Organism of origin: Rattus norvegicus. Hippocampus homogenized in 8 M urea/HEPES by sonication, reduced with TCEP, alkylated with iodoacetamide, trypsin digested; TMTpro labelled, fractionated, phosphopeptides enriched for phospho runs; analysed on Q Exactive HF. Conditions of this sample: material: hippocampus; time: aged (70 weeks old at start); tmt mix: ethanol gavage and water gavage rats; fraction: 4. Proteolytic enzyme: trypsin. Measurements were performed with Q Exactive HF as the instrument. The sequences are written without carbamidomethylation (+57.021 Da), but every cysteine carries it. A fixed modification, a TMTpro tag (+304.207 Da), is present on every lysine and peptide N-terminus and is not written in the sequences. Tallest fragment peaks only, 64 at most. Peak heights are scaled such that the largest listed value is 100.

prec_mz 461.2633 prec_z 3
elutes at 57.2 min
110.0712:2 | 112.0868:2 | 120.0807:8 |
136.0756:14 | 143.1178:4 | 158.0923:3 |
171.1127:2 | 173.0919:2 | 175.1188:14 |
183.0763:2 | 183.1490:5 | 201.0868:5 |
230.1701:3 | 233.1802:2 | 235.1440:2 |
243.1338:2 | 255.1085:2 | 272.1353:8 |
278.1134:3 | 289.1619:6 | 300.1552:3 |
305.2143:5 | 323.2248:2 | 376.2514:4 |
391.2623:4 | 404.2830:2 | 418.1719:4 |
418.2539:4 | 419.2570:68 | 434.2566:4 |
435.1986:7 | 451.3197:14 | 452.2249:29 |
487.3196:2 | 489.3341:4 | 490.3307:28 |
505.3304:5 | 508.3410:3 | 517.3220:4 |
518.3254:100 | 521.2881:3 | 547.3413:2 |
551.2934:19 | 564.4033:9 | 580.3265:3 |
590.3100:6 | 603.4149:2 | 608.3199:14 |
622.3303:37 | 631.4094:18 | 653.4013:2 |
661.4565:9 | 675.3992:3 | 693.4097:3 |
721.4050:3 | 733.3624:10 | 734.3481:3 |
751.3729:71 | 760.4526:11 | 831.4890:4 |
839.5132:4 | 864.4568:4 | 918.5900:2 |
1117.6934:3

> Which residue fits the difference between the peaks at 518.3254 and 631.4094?
The interval measures 113.0840 and matches leucine or isoleucine (L/I), residue mass 113.0841.

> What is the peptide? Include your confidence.
  NVIEAVYNR [0.99]

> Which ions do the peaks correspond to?
175.1188: y1+; 289.1619: y2+; 452.2249: y3+; 551.2934: y4+; 622.3303: y5+; 751.3729: y6+; 864.4568: y7+; 419.2570: b1+; 518.3254: b2+; 631.4094: b3+; 760.4526: b4+; 831.4890: b5+; 158.0923: y1-NH3+; 272.1353: y2-NH3+; 435.1986: y3-NH3+; 733.3624: y6-H2O+; 734.3481: y6-NH3+; 391.2623: a1+; 490.3307: a2+; 603.4149: a3+; 143.1178: internal AV-CO; 171.1127: internal AV; 173.0919: internal EA-CO; 183.0763: internal EA-H2O; 201.0868: internal EA; 243.1338: internal IE; 278.1134: internal YN; 300.1552: internal EAV; 112.0868: imm(R-NH3); 136.0756: imm(Y); 305.2143: tag ion

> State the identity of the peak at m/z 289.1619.
The peak at m/z 289.1619 belongs to y2+, i.e. the last 2 residues (NR), charge 1+.

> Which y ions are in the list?
y1, y2, y3, y4, y5, y6 and y7.

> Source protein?
Protein phosphatase 1A (Ppm1a, P20650), residues 356 to 364.